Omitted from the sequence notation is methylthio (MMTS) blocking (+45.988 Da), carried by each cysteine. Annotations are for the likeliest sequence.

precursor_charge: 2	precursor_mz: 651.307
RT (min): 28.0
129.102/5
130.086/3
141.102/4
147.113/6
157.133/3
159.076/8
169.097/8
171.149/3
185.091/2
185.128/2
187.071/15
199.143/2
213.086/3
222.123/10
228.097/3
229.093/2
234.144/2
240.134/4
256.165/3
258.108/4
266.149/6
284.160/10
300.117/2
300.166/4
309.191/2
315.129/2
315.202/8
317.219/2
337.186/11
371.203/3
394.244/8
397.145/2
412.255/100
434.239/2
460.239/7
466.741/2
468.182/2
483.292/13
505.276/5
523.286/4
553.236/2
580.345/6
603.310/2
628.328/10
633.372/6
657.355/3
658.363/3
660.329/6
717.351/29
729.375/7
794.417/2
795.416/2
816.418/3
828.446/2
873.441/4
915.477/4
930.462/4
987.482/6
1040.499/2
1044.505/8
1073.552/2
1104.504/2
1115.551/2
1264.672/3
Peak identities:
y1	147.11
y3	317.22
y7	603.31
y8	660.33
y9	717.35
y10	816.42
y11	873.44
y12	930.46
y13	987.48
y14	1044.51
y15	1115.55
b2	187.07
b3	258.11
b4	315.13
y1-H2O	129.10
y1-NH3	130.09
b7-H2O	468.18
a2	159.08
internal GGGG	229.09
Top hit: DAAGGGGVGGGGGDAVK [0.99]
PTMs: none
Intensity explained: 28%
Bond coverage: 11 of 16
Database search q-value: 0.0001
Protein: RRM domain-containing protein (AXG93_961s1360, A0A176VRX0)
Position in protein: 9-25
Taxon: Marchantia polymorpha
Observed mass: 1300.599 Da

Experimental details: The biological source of the sample is Marchantia polymorpha. Protease: trypsin. The fragmentation method was HCD, and the measurements were made on Orbitrap Exploris 480.